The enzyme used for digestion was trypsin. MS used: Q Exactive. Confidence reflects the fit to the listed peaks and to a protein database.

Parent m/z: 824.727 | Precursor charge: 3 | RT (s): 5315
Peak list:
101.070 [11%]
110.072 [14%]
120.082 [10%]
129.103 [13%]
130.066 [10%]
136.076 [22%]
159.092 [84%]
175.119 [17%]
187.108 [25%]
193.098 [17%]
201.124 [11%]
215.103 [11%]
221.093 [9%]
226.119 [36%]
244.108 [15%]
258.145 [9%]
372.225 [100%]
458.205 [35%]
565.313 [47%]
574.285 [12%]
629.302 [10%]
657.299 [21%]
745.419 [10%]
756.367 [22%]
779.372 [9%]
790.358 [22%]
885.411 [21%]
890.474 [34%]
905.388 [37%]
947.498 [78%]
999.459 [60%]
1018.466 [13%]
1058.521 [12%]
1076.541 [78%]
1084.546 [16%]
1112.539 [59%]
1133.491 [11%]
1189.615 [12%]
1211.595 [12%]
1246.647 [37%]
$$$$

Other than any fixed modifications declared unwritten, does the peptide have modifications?
No, none to report.

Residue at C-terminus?
Lysine, written K.

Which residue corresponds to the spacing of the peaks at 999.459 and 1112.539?
The residue matching the gap of 113.080 is leucine or isoleucine (L/I), residue mass 113.084.

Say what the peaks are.
372.225 -> y3+ +PQK, 574.285 -> y5+ +SD, 790.358 -> y7+ +SE, 905.388 -> y8+ +D, 1018.466 -> y9+ +I, 1133.491 -> y10+ +D, 221.093 -> b2+ +GY, 657.299 -> b6+, 756.367 -> b7+ +V, 885.411 -> b8+ +E, 999.459 -> b9+ +N, 1112.539 -> b10+ +I, 1211.595 -> b11+ +V, 129.103 -> y1-H2O+, 258.145 -> y2-NH3+, 193.098 -> a2+, 629.302 -> a6+, 1084.546 -> a10+, 226.119 -> int. PQ, 101.070 -> immonium Q, 110.072 -> immonium H, 136.076 -> immonium Y

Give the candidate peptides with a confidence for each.
GYIDAHVENIVQDIDSESDPQK
Confidence in the match: 0.99
Competing matches: n/a

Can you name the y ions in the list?
y3, y5, y7, y8, y9 and y10.

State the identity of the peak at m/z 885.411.
The identity of the m/z 885.411 peak is b8+: the first 8 residues (GYIDAHVE), charge 1+.

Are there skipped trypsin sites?
Missed sites: 0.

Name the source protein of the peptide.
Outer membrane protein assembly factor BamA (HMPREF9195_01345, A0AA87NRY2, Treponema medium), residues 240 to 261.